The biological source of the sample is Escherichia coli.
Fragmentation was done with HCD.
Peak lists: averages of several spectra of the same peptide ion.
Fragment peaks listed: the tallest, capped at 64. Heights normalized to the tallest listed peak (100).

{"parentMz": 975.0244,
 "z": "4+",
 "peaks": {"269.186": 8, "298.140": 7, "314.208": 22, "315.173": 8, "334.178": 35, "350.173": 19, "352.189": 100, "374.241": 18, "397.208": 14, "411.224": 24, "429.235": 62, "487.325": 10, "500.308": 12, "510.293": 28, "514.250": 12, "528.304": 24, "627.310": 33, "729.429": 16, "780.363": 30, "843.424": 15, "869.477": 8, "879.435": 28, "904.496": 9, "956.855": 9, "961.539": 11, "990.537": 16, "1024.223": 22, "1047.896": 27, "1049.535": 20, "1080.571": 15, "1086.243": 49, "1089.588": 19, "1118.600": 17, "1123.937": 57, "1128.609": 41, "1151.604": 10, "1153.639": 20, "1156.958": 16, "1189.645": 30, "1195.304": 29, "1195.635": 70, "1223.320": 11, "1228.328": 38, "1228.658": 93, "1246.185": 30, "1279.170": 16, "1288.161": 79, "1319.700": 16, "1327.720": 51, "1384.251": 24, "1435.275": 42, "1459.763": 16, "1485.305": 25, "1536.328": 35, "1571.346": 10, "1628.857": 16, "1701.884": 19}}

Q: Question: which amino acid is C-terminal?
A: Lysine, K.

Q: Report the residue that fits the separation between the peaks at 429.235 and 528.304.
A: Taking the difference yields 99.069, in agreement with valine (V), residue mass 99.068.

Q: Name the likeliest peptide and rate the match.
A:
  TIVDVLDATTTLYNAKQELANARYNYLINQLNIK - secure

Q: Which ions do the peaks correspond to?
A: 314.208 is b3+, 374.241 is y3+, 411.224 is b4-H2O+, 429.235 is b4+, 487.325 is y4+, 500.308 is a5+, 510.293 is b5-H2O+, 528.304 is b5+, 729.429 is y6+, 904.496 is y15++, 956.855 is y24+++, 990.537 is y25+++, 1024.223 is y26+++, 1047.896 is y27+++, 1086.243 is y28+++, 1089.588 is y18++, 1123.937 is y29+++, 1153.639 is y19++, 1156.958 is y30+++, 1195.304 is y31+++, 1195.635 is y31+++ 13C, 1228.328 is y32+++, 1228.658 is y32+++ 13C, 1246.185 is y21++, 1327.720 is y22++, 1384.251 is y23++, 1485.305 is y25++, 1571.346 is y27++, 1628.857 is y28++

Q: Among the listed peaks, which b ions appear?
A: b3, b4 and b5.

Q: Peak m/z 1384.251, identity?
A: The peak at m/z 1384.251 is the ion y23++, which here means the last 23 residues (LYNAKQELANARYNYLINQLNIK), charge 2+.

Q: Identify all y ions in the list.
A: y3, y4, y6, y15, y18, y19, y21, y22, y23, y24, y25, y26, y27, y28, y29, y30, y31 and y32.

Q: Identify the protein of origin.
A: Outer membrane protein TolC (tolC, P02930), residues 390 to 423.